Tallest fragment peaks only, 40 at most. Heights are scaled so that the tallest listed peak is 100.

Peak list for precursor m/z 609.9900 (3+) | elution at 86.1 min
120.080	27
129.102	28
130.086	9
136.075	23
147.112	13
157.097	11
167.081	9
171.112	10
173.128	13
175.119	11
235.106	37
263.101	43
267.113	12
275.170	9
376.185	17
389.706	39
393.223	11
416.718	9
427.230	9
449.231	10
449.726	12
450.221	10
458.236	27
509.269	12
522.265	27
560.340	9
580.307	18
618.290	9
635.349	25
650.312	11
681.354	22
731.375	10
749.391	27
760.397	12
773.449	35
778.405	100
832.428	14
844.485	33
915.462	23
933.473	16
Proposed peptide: [Carbamyl]-IVHELNTTVPTASFAGK
ID confidence: near certain
Not ruled out: -
PTMs: carbamylation on the N-terminus; Bonds covered: 11 of 16; Protein: Protein MIX23 (MIX23, Q4VC31); Residues: 30-46; Precursor neutral mass: 1826.948 Da
Peak labels:
  120.08 imm(F)
  129.10 a1
  130.09 y1-NH3
  147.11 y1
  157.10 b1
  235.11 internal-SF
  275.17 y3
  389.71 y8++
  393.22 b3
  416.72 b7-H2O++
  509.27 y5
  522.27 b4
  580.31 y6
  635.35 b5
  681.35 y7
  731.38 b6-H2O
  749.39 b6
  760.40 y8-H2O
  778.41 y8
  832.43 b7-H2O
  933.47 b8-H2O

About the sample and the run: The sample analysed here came from Homo sapiens. Sample conditions: run type: fraction series; strain: HEK293; material: cells; dose: 1 mg peptide; fraction: 03. Protein cleavage by trypsin. Fragmentation was carried out by HCD.